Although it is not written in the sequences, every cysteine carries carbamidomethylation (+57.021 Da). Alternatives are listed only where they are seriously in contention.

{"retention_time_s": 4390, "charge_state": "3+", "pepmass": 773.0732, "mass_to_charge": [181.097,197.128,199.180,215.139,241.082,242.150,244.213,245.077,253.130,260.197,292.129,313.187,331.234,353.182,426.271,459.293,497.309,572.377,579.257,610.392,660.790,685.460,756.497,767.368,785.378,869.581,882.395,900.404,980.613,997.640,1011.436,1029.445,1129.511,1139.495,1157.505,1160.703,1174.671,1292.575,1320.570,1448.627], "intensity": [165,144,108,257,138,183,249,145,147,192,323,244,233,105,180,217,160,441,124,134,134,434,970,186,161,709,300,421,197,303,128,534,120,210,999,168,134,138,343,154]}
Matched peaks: 260.20 -> y2; 331.23 -> y3; 459.29 -> y4; 572.38 -> y5; 685.46 -> y6; 756.50 -> y7; 869.58 -> y8; 997.64 -> y9; 1160.70 -> y10; 785.38 -> b6; 900.40 -> b7; 1029.45 -> b8; 1157.51 -> b9; 579.26 -> b9^2+; 1320.57 -> b10; 660.79 -> b10^2+; 1448.63 -> b11; 980.61 -> y9-17; 353.18 -> b3-18; 767.37 -> b6-18; 882.40 -> b7-18; 1011.44 -> b8-18; 1139.50 -> b9-18; 215.14 -> a2; 1129.51 -> a9; 1292.58 -> a10; 242.15 -> internal LQ; 245.08 -> internal ED; 292.13 -> internal QY; 313.19 -> internal QLA; 426.27 -> internal QLAI
Possible identities:
1) ELQREEDEQYQLAILQAIK: 99%
Modifications: none
Monoisotopic mass: 2316.1961 Da
Precursor mass error: +0.7 ppm
Protein match: Coatomer subunit beta (EHI_027720, A0A8U0WPC9)
Taxon: Entamoeba histolytica
Neutral mass: 2316.198 Da

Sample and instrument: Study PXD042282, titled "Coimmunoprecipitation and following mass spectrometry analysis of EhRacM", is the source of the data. In terms of species, the sample is from Entamoeba histolytica HM-1:IMSS. Sample conditions: strain: HM-1:IMSS; material: trophozoites; genotype: empty vector (pEhEx-HA mock); treatment: DSP crosslinking; medium: BIS medium; extract: anti-HA co-immunoprecipitation eluate. The peptides come from proteins digested with trypsin. MS instrument: Orbitrap Fusion Lumos.